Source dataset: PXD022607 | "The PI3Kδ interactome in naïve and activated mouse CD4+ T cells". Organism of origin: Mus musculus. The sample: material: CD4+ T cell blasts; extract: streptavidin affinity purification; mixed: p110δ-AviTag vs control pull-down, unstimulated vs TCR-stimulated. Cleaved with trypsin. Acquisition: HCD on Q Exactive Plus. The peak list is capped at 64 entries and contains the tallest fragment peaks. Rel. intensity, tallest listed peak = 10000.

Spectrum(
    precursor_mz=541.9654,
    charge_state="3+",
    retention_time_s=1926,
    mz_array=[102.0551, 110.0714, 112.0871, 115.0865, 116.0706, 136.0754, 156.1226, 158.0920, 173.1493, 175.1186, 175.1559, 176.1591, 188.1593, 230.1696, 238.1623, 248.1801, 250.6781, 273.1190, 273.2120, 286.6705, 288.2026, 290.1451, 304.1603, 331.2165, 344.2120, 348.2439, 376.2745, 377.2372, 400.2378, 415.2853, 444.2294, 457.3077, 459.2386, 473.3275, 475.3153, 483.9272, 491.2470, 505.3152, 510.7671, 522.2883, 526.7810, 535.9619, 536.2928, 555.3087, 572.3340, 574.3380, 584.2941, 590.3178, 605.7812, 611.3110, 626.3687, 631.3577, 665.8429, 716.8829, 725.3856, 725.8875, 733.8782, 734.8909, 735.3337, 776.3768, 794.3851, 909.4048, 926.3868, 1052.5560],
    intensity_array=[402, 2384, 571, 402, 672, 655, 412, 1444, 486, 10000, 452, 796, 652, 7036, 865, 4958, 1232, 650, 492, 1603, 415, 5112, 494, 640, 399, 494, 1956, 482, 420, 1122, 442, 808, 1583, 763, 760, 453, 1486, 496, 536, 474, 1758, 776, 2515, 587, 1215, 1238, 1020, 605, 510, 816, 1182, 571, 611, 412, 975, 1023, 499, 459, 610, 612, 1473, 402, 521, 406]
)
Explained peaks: 175.1186 [y1+ +R]; 290.1451 [y2+ +D]; 1052.5560 [y6+]; 526.7810 [y6++]; 584.2941 [y7++ +D]; 457.3077 [b2+ +[TMT6plex]-AR]; 572.3340 [b3+ +D]; 286.6705 [b3++]; 725.3856 [b8++]; 158.0920 [y1-NH3+]; 273.1190 [y2-NH3+]; 555.3087 [b3-NH3+]; 273.2120 [a1+]; 535.9619 [precursor-H2O+++]; 536.2928 [precursor-NH3+++]; 102.0551 [imm. E]; 112.0871 [imm. R-NH3]; 230.1696 [cleaved tag]; 725.8875 [b8++ iso1]
Candidate: [TMT6plex]-ARDK[TMT6plex]FEEDR (0.95)
Mass error: -2.4 ppm | Share of listed intensity explained: 50% | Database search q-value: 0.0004 | Source protein: Acetyl-CoA carboxylase 1 (Acaca, Q5SWU9) | Organism: Mus musculus